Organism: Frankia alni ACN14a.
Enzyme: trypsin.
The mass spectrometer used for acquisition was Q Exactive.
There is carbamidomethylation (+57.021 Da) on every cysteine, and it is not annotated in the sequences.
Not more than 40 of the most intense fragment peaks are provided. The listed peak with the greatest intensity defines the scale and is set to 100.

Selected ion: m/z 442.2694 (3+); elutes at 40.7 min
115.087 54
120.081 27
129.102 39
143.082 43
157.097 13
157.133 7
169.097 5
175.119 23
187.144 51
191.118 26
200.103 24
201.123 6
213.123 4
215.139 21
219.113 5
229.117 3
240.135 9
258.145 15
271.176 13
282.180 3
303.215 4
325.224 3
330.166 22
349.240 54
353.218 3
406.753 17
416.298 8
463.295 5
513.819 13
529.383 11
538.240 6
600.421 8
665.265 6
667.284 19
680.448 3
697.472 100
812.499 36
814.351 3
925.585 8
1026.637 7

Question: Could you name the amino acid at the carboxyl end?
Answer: Arginine, symbol R.

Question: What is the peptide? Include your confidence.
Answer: AAGVTLDPALLKR
Confidence: near certain, 99%

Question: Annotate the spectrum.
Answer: 115.087 a2, 129.102 internal GV-CO, 143.082 b2, 157.097 internal GV, 169.097 internal PA, 175.119 y1, 187.144 internal TL-CO, 200.103 b3, 201.123 internal VT, 215.139 internal TL, 229.117 internal LD, 240.135 internal GVT-H2O, 258.145 internal GVT, 282.180 internal PAL, 303.215 y2, 330.166 internal TLD, 349.240 y6(2+), 406.753 y7(2+), 416.298 y3, 463.295 y8(2+), 513.819 y9(2+), 529.383 y4, 600.421 y5, 680.448 y6-NH3, 697.472 y6, 812.499 y7, 925.585 y8, 1026.637 y9

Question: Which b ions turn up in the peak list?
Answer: b2 and b3.

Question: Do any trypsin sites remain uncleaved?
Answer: Count: 1. Location: after K12.

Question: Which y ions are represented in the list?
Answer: y1, y2, y3, y4, y5, y6, y7, y8 and y9.